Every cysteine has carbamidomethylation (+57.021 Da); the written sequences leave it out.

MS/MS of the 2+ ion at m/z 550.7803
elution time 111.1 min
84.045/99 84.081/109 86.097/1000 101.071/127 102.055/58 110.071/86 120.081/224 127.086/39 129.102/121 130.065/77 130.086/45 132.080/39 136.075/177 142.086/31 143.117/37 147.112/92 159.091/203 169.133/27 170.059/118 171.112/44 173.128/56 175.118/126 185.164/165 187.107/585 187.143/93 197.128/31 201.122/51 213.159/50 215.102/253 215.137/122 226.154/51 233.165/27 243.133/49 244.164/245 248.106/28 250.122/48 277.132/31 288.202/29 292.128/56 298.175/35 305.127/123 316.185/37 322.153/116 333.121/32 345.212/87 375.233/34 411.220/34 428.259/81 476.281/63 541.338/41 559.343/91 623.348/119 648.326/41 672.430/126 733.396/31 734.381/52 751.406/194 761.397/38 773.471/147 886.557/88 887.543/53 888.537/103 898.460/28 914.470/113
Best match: WYQFTSLR (confidence 99%)
Formula: C53H73N13O13
Bonds covered: 7 of 7
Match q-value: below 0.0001
Neutral mass: 1099.546 Da
Fragment matches:
Q-NH3 immonium: 84.05
L/I immonium: 86.10
Q immonium: 101.07
F immonium: 120.08
Y immonium: 136.08
W immonium: 159.09
y1: 175.12
y2: 288.20
a2: 322.15
y3: 375.23
y4: 476.28
y5: 623.35
y6-H2O: 733.40
y6-NH3: 734.38
y6: 751.41
y7: 914.47
Likely co-fragmented peptide: DVLTITLTPK/2 at m/z 550.83, with y1 147.11, b2 215.10, y2 244.16, y3 345.21, y5 559.34, y6 672.43, y7 773.47, y8 886.56

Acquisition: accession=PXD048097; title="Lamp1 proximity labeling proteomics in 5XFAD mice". Species: Mus musculus. Experimental condition: treatment: proximity labeling with Lamp1 bait. The protease here was trypsin. Precursors were fragmented using HCD; instrument: Q Exactive.